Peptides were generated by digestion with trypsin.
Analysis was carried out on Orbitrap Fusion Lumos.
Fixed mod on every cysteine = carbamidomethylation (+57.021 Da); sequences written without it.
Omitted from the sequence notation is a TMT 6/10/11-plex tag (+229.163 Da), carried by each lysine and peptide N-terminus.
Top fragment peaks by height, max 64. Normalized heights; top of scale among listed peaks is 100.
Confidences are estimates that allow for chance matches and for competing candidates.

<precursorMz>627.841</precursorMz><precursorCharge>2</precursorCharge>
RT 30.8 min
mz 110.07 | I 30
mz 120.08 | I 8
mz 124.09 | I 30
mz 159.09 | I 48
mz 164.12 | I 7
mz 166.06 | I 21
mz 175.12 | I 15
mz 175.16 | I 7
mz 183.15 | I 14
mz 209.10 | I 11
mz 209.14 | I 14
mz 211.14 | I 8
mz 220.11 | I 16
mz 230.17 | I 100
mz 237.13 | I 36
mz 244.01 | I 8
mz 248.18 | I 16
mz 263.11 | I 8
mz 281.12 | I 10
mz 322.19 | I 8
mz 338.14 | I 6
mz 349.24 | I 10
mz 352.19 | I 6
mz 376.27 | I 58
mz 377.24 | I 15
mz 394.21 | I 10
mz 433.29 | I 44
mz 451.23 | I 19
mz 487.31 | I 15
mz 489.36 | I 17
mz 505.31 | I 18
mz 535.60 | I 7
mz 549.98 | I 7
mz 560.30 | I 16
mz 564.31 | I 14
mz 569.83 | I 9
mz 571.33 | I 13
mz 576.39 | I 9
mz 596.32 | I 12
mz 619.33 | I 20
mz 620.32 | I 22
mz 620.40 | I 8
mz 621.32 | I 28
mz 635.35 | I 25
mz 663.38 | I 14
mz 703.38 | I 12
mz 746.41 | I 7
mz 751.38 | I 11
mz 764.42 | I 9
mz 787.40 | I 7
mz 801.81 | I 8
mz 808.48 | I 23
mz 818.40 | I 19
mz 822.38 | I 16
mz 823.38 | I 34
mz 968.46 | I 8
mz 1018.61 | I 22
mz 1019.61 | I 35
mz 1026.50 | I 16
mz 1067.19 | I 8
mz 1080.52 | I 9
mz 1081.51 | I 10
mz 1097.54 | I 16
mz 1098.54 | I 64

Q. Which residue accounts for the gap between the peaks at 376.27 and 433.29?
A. It works out to 57.02, which fits glycine (G) (residue mass 57.02).

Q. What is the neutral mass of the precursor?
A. 1253.667 Da [(m/z − 1.00728) × 2].

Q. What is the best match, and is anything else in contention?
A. FQDSDGK (90%)

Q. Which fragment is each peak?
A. imm(F) 120.08, tag ion 230.17, a1 349.24, y1 376.27, b1 377.24, y2 433.29, b3 620.32, y4 635.35, b5 822.38

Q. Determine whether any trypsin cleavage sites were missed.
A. No.